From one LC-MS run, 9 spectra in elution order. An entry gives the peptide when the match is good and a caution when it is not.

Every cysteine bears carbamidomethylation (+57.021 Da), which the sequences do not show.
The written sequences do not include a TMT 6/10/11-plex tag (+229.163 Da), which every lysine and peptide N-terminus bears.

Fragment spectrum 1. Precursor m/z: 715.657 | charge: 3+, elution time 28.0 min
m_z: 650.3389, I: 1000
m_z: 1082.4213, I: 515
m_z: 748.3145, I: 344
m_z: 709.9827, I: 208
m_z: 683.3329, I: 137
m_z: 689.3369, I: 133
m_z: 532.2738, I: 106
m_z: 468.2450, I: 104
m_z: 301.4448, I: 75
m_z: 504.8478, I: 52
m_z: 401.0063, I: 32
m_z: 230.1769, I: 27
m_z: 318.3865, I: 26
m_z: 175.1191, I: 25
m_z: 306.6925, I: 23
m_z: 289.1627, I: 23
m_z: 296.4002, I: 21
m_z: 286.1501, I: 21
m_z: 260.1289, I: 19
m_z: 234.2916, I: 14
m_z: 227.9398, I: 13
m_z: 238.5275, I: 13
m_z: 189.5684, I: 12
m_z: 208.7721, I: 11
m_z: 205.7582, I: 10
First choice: ASFDERQPY[Phospho]AHMNGGR
P(correct): 0.90
Other possibilities: none
Modifications: phosphorylation on Y9
Formula: C85[13C]4H135N27[15N]O30PS
Theoretical neutral mass: 2143.9462 Da
Source protein: Insulin-like growth factor 1 receptor (IGF1R, P08069)
Observed mass: 2143.949 Da
Peak identities: y1 +R (175.12), y3 +GG (289.16), y9 (1082.42), y12++ +ERQ (748.31), b4 (650.34), b6++ +ER (468.25), b7++ +Q (532.27), prec-NH3+++ (709.98), internal ER (286.15)

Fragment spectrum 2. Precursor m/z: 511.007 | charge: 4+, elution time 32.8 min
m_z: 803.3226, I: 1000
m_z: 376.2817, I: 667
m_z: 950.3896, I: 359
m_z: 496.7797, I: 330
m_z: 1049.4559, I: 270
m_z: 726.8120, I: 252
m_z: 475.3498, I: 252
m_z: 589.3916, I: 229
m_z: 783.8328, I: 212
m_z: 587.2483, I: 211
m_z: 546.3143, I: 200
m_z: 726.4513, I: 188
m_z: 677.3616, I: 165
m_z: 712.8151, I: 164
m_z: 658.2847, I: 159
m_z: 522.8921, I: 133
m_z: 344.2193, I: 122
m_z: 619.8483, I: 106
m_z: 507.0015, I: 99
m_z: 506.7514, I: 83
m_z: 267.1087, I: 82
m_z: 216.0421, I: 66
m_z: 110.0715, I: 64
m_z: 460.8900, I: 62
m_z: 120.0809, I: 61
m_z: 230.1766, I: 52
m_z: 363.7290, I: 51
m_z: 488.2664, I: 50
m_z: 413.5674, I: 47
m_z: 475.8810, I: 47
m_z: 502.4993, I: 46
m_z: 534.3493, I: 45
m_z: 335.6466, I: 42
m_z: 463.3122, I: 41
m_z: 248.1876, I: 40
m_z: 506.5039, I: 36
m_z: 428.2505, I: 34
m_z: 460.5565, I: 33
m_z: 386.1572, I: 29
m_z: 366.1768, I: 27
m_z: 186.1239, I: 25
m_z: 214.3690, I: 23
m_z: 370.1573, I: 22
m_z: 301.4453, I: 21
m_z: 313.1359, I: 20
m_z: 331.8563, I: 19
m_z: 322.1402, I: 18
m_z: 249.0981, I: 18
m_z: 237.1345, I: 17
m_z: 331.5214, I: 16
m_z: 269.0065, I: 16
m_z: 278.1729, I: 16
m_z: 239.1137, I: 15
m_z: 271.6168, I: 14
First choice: NY[Phospho]TDFVHEHNVK
P(correct): 0.99
Other possibilities: none
Modifications: phosphorylation on Y2
Formula: C83[13C]8H136N21[15N]2O28P
Theoretical neutral mass: 2039.9872 Da
Source protein: Isoform 2 of Band 4.1-like protein 5 (EPB41L5, Q9HCM4-2)
Observed mass: 2039.999 Da
Peak identities: y1 +K (376.28), y2 +V (475.35), y3 +N (589.39), y4 +H (726.45), y4++ (363.73), y5++ +E (428.25), y6++ +H (496.78), y6+++ (331.52), y7++ +V (546.31), y8++ +F (619.85), y8+++ (413.57), y9++ +D (677.36), b1 +N (344.22), b2 +Y[Phospho] (587.25), b4 +TD (803.32), b5 +F (950.39), b6 +V (1049.46), b8++ +HE (658.28), b9++ +H (726.81), b10++ +N (783.83), b10+++ (522.89), y6-NH3++ (488.27), prec-H2O++++ (506.50), prec-NH3++++ (506.75), internal VH (237.13), internal HE-CO (239.11), internal HE-H2O (249.10), internal HE (267.11), internal VHE (366.18), imm(H) (110.07), imm(F) (120.08), imm(Y(ph)) (216.04), y6+++ 13C (331.86), prec-NH3++++ 13C (507.00)

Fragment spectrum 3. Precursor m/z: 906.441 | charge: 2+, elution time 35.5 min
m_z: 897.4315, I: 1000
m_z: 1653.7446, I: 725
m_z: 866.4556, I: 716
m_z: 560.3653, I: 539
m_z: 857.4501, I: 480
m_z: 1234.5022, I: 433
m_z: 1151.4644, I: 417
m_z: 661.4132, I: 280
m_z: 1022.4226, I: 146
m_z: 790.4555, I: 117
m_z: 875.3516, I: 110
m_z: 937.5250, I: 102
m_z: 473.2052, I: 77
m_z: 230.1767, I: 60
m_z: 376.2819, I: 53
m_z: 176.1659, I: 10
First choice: Y[Phospho]SSGGNFETPSK
P(correct): 0.99
Other possibilities: none
Modifications: phosphorylation on Y1
Formula: C71[13C]8H121N16[15N]2O28P
Theoretical neutral mass: 1810.8544 Da
Source protein: Occludin (OCLN, Q16625)
Observed mass: 1810.867 Da
Peak identities: y1 +K (376.28), y3 +PS (560.37), y4 +T (661.41), y5 +E (790.46), y6 +F (937.53), b1 +Y[Phospho] (473.21), b6 (875.35), b7 +F (1022.42), b8 +E (1151.46), b9-H2O (1234.50), prec-H3PO4++ (857.45), prec-H2O++ (897.43)

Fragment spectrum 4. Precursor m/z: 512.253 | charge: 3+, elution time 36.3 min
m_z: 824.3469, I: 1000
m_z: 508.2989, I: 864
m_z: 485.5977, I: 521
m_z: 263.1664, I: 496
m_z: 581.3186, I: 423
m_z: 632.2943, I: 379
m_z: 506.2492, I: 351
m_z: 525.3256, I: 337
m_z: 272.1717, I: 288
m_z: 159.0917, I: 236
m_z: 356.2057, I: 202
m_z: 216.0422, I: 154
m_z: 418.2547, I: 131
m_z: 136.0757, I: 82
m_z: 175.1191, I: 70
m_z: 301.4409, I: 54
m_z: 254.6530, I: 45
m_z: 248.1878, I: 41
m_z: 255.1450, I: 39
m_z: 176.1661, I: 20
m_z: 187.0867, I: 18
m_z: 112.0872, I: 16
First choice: STYY[Phospho]WPRPR
P(correct): 0.85
Other possibilities: STY[Phospho]YWPRPR (confidence 0.10)
Modifications: phosphorylation on Y4
Formula: C66[13C]4H101N17[15N]O19P
Theoretical neutral mass: 1533.7333 Da
Observed mass: 1533.737 Da
Peak identities, taking the likeliest candidate: y1 +R (175.12), y2 +P (272.17), y4 +PR (525.33), y4++ (263.17), y5++ +W (356.21), b2 +ST (418.25), b3 +Y (581.32), b4 +Y[Phospho] (824.35), b7++ +WPR (632.29), y2-NH3 (255.15), y4-NH3 (508.30), y4-NH3++ (254.65), prec-H2O+++ (506.25), imm(R-NH3) (112.09), imm(Y) (136.08), imm(W) (159.09), imm(Y(ph)) (216.04)

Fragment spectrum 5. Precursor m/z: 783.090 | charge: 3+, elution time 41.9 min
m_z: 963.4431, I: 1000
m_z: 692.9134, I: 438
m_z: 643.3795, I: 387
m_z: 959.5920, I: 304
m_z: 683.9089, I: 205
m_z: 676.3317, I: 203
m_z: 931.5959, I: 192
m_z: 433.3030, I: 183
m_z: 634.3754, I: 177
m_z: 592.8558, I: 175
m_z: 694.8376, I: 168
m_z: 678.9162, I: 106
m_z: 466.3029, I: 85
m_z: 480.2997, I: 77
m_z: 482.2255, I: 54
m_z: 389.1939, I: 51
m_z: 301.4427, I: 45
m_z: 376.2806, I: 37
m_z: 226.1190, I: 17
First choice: LRPLSYPQTVGETY[Phospho]GK
P(correct): 0.99
Other possibilities: none
Modifications: phosphorylation on Y14
Formula: C98[13C]8H170N23[15N]2O32P
Theoretical neutral mass: 2346.2390 Da
Source protein: Isoform B of Ras-related C3 botulinum toxin substrate 1 (RAC1, P63000-2)
Observed mass: 2346.248 Da
Peak identities: y1 +K (376.28), y2 +G (433.30), y3 +Y[Phospho] (676.33), y4++ +T (389.19), y6 +GE (963.44), y6++ (482.23), y10++ (694.84), b6 (959.59), b6++ (480.30), b8++ +PQ (592.86), b9++ +T (643.38), b10++ +V (692.91), b9-H2O++ (634.38), b10-H2O++ (683.91), a6 (931.60), internal PQ (226.12)

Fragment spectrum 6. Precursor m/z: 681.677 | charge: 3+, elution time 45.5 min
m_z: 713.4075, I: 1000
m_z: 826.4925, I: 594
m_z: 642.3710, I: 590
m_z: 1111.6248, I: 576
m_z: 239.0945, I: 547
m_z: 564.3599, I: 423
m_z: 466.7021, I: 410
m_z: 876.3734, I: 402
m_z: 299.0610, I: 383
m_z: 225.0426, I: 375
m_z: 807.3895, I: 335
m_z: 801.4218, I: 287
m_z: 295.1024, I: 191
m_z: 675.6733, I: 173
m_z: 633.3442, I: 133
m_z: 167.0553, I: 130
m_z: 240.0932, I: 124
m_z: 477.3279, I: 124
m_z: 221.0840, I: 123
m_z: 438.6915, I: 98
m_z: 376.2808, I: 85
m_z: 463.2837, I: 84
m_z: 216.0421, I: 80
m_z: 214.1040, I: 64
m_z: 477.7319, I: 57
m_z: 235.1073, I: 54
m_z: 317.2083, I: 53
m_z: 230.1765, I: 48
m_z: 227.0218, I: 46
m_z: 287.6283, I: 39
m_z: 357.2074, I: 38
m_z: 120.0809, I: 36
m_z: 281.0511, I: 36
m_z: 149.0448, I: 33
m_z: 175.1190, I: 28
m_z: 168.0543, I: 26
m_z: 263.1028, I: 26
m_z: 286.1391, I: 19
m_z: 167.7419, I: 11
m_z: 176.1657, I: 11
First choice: SPLDAIVADGTAEY[Phospho]RR
P(correct): 0.85
Other possibilities: none
Modifications: phosphorylation on Y14
Formula: C82[13C]4H141N23[15N]O31P
Theoretical neutral mass: 2042.0037 Da
Source protein: Phospholipid-transporting ATPase IC (ATP8B1, O43520)
Observed mass: 2042.009 Da
Peak identities: y1 +R (175.12), y3++ +Y[Phospho]R (287.63), y7++ (466.70), b1 +S (317.21), b4 +PLD (642.37), b5 +A (713.41), b6 +I (826.49), b9 +VAD (1111.62), prec-H2O+++ (675.67), internal VAD (286.14), imm(Y(ph)) (216.04)

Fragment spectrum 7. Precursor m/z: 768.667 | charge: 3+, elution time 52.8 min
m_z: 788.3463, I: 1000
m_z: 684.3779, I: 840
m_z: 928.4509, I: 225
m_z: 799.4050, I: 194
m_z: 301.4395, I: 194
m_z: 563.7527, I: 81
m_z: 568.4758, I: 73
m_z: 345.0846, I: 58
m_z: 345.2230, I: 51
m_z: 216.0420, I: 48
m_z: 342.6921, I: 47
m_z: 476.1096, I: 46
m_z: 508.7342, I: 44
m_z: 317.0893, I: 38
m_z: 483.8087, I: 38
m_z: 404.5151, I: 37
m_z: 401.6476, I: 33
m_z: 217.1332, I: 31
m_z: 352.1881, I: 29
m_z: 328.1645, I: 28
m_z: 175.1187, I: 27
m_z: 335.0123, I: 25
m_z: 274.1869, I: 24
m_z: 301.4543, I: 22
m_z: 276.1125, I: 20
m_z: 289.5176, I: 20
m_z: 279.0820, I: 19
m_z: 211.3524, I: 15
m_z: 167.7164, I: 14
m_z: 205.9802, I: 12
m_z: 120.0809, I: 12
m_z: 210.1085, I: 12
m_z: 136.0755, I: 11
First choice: TY[Phospho]VDPFTY[Phospho]EDPNQAVR
P(correct): 0.70
Other possibilities: TY[Phospho]VDPFT[Phospho]YEDPNQAVR (confidence 0.20)
Source protein: Ephrin type-A receptor 4 (EPHA4, P54764)
Observed mass: 2302.979 Da
Peak identities, taking the likeliest candidate: y1 +R (175.12), y2 +V (274.19), y3 +A (345.22), y6 +PNQ (684.38), y6++ (342.69), y7 +D (799.41), y8 +E (928.45), b4 (788.35), internal TY[Phospho]-CO (317.09), internal TY[Phospho] (345.08), imm(F) (120.08), imm(Y) (136.08), imm(Y(ph)) (216.04)

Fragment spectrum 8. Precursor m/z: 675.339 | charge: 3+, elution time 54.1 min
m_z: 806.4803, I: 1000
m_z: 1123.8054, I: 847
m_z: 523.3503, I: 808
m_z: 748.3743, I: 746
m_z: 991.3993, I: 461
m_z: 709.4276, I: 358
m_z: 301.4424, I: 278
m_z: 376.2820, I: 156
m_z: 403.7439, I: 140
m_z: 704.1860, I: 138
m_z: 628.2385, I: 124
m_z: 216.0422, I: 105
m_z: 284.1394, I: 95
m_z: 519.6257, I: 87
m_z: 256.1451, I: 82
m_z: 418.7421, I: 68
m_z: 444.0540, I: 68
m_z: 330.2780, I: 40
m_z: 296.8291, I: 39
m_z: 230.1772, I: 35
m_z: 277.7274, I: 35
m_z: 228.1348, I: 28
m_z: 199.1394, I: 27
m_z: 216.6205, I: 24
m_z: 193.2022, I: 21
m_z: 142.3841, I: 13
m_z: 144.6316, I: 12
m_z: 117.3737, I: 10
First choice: SNSTEY[Phospho]LNPWFK
P(correct): 0.99
Other possibilities: none
Modifications: phosphorylation on Y6
Formula: C85[13C]8H137N18[15N]2O28P
Theoretical neutral mass: 2022.9858 Da
Source protein: Isoform 2 of Disintegrin and metalloproteinase domain-containing protein 22 (ADAM22, Q9P0K1-2)
Observed mass: 2022.995 Da
Peak identities: y1 +K (376.28), y2 +F (523.35), y3 +W (709.43), y4 +P (806.48), y4++ (403.74), b5 (748.37), b6 +Y[Phospho] (991.40), internal LN (228.13), internal PW-CO (256.15), internal PW (284.14), imm(Y(ph)) (216.04)

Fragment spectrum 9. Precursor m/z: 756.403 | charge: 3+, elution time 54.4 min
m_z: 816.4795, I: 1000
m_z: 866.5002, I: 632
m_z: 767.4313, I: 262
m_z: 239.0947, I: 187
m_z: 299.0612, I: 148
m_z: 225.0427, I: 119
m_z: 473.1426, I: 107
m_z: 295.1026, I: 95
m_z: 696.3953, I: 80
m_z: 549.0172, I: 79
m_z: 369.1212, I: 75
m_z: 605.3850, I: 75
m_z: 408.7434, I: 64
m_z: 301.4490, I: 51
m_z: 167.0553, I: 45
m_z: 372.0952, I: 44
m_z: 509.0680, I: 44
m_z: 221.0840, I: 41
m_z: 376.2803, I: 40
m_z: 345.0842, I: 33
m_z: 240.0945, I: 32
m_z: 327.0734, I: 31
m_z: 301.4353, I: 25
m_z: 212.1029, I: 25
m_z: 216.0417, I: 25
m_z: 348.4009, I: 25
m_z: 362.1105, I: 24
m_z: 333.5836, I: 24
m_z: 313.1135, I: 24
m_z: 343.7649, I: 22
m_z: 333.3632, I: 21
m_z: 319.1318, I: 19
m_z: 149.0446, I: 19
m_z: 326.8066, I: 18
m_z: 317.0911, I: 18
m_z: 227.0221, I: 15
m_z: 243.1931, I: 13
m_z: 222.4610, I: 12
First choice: ATFFAVTY[Phospho]QIPNTQK
P(correct): 0.85
Other possibilities: none
Modifications: phosphorylation on Y8
Formula: C97[13C]8H162N21[15N]2O30P
Theoretical neutral mass: 2266.1805 Da
Source protein: Uncharacterized protein KIAA1671 (KIAA1671, Q9BY89)
Observed mass: 2266.187 Da
Peak identities: y1 +K (376.28), y3 +TQ (605.39), y5 +PN (816.48), y5++ (408.74), b4 (696.40), b5 +A (767.43), b6 +V (866.50), internal PN (212.10), internal TY[Phospho]-CO (317.09), internal TY[Phospho]-H2O (327.07), internal TY[Phospho] (345.08), internal Y[Phospho]Q (372.10), internal TY[Phospho]Q (473.14), imm(Y(ph)) (216.04)

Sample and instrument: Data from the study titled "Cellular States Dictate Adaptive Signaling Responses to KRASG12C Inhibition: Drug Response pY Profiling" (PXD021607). This one is from Homo sapiens. The study asks how KRAS G12C mutant lung cancer cell lines adapt their signaling after short-term treatment with the covalent KRAS G12C inhibitor ARS-1620. Phosphotyrosine peptides from untreated and treated cell lines were enriched, TMT-multiplexed and profiled to compare signaling between epithelial and mesenchymal subtypes. Recorded for this sample: material: KRAS G12C lung cancer cell lines; genotype: KRAS G12C; extract: phosphotyrosine peptide enrichment (anti-pY-1000 and IMAC). The digesting enzyme was trypsin. Acquisition was done on Q Exactive.